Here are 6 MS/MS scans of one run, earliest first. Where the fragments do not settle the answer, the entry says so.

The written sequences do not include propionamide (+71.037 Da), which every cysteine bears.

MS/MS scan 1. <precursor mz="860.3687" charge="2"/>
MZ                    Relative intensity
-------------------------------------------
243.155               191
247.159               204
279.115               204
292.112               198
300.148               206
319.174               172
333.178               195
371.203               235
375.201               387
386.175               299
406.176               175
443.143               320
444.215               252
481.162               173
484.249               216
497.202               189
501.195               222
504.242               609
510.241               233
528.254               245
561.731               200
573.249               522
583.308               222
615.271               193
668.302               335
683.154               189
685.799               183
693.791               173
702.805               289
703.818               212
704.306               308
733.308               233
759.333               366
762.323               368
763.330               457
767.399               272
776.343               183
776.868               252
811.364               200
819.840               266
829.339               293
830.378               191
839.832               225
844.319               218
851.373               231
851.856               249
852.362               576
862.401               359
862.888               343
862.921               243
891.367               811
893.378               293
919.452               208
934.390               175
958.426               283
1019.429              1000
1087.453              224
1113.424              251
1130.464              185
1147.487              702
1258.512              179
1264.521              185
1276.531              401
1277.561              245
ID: N(deam)SLQEQQEEEEEAR 0.98
Mods: deamidation on N1
Protein: Myosin-10 (MYH10, P35580)
Location: 1346-1359
Marked peaks:
- y8, 1019.429
- y7, 891.367
- y9, 1147.487
- y4, 504.242
- b5, 573.249
- y10, 1276.531
- y3, 375.201
- y6, 762.323
- y12++, 759.333
- y11++, 702.805
- b8, 958.426
- b4, 444.215
- prec-NH3++, 851.856
- prec-H2O++, 851.373
- b9, 1087.453
- b7-H2O, 811.364
- y5-H2O, 615.271
- y9-NH3, 1130.464
- y10-H2O, 1258.512
- y11-H2O++, 693.791

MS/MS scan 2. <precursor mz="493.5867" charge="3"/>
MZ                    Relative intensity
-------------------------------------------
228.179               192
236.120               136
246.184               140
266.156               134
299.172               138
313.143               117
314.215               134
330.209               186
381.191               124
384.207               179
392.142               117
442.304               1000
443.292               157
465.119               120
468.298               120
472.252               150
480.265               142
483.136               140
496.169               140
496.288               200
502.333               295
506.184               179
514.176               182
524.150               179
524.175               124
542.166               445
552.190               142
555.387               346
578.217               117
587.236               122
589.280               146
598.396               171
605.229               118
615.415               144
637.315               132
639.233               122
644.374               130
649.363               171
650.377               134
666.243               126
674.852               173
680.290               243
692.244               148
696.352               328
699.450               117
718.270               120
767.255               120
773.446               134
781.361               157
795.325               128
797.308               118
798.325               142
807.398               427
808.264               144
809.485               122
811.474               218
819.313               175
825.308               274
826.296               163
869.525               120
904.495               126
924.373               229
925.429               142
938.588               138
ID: DDCHPWVLPVVK 0.65
Marked peaks:
- y4, 442.304
- b4, 542.166
- y5, 555.387
- b6, 825.308
- b7, 924.373
- a4, 514.176
- b4-H2O, 524.150
- y2, 246.184
- b5, 639.233
- a6, 797.308

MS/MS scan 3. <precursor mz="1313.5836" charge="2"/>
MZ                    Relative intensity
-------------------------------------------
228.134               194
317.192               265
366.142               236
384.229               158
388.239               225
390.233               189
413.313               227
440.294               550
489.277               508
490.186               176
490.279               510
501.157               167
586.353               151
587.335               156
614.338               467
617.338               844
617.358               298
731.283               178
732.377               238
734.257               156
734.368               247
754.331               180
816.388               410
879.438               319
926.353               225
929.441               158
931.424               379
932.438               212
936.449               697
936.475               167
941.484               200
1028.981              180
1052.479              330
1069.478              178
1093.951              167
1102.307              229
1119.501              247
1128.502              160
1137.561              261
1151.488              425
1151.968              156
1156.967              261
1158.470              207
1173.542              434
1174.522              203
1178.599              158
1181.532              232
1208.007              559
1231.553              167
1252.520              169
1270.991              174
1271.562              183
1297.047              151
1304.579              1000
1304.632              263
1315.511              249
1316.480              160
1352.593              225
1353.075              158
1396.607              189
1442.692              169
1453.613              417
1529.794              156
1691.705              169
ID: VLNICSDDELGSEEDGFDGATAAAR 0.99
Mods: only the fixed ones
Protein: Protein phosphatase 3 catalytic subunit alpha (PPP3CA, Q08209)
Location: 368-392
Marked peaks:
- prec-H2O++, 1304.579
- y7, 617.338
- y10, 936.449
- b4, 440.294
- y5, 489.277
- b5, 614.338
- b10, 1173.542
- y15, 1453.613
- b7, 816.388
- b8, 931.424
- y9, 879.438
- y3, 317.192
- y8, 732.377
- y14, 1396.607
- y21++, 1093.951

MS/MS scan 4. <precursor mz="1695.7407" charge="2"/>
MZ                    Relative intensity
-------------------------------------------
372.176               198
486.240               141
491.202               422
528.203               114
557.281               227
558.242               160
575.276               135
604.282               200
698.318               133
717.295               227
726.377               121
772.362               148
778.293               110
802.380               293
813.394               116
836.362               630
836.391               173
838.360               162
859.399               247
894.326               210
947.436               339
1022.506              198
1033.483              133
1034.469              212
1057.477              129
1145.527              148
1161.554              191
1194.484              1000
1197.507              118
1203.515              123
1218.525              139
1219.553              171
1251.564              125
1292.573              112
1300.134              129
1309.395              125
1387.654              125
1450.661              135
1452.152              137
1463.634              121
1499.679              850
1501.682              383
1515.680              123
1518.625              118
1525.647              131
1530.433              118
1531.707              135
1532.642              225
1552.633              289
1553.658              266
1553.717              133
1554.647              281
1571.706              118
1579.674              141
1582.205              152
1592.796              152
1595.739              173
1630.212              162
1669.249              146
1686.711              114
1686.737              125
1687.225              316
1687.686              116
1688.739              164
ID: (fo)-LYQSAGGMP(ox)GGMPGGFPGGGAPPSGGASSGPTIEEVD 0.25; alternatively (fo)-LYQSAGGMPGGM(ox)PGGFPGGGAPPSGGASSGPTIEEVD 0.15
Marked peaks, assuming the first:
- b12, 1194.484
- y16, 1499.679
- b8, 836.362
- y4, 491.202
- prec-NH3++, 1687.225
- y7, 802.380
- b16, 1552.633
- y8, 859.399
- y5, 604.282
- internal IEE, 372.176
- b18-H2O, 1688.739
- y13, 1218.525
- y10, 1033.483
- prec-H2O++, 1686.737

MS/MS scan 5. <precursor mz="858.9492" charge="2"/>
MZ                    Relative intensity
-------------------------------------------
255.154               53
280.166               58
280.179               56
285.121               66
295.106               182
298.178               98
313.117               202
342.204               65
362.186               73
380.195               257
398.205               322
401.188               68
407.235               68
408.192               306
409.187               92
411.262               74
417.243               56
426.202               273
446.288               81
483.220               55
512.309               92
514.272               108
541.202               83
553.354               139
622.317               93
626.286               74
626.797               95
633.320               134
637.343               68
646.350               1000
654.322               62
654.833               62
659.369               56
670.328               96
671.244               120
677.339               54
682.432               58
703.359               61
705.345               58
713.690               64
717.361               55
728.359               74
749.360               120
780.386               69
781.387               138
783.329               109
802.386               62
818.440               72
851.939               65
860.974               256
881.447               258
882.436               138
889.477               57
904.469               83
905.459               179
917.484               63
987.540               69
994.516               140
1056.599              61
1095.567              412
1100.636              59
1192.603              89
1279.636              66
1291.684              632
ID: (pyro)-EGGSIPVTLTFQEATGK 0.35
Marked peaks:
- y12++, 646.350
- y12, 1291.684
- y10, 1095.567
- a5, 398.205
- b5-H2O, 408.192
- b5, 426.202
- y8, 881.447
- b4, 313.117
- b4-H2O, 295.106
- y9, 994.516
- y6, 633.320
- internal SIP, 298.178
- b7, 622.317
- internal PVTLT, 512.309
- internal IPVT, 411.262
- b9-H2O, 818.440
- y7, 780.386
- y12-H2O++, 637.343
- a4, 285.121
- internal SIP-H2O, 280.166
- b8-H2O, 705.345

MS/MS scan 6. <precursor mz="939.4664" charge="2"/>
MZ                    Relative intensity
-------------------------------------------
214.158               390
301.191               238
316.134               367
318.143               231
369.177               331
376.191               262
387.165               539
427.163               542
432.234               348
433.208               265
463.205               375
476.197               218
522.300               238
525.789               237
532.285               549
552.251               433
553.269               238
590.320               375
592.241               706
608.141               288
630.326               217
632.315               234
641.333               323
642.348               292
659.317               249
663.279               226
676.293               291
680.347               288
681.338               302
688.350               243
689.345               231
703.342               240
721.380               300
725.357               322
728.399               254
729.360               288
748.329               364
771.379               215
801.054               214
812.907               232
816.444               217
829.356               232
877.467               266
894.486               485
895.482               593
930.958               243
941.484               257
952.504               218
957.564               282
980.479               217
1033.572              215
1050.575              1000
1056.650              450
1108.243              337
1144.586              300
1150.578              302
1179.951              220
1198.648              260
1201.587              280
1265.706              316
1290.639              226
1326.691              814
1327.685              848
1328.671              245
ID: QIVWNGPVGVFEWEAF 0.70
Marked peaks:
- b10, 1050.575
- b12 isotope, 1327.685
- b12, 1326.691
- internal FEWE, 592.241
- internal WEA, 387.165
- b8, 894.486
- y4, 552.251
- a2, 214.158
- b5, 641.333
- b6-NH3, 681.338
- b6-H2O, 680.347
- b8-NH3, 877.467
- internal GVFE, 433.208
- prec-NH3++, 930.958
- y5-H2O, 663.279

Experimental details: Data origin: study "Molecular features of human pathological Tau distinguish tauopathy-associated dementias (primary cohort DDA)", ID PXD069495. Organism(s): Homo sapiens. Recorded for this sample: material: cerebral cortex; clinical group: chronic traumatic encephalopathy; extract: sarkosyl-insoluble fraction. Protease used: trypsin. MS/MS acquired on timsTOF Pro.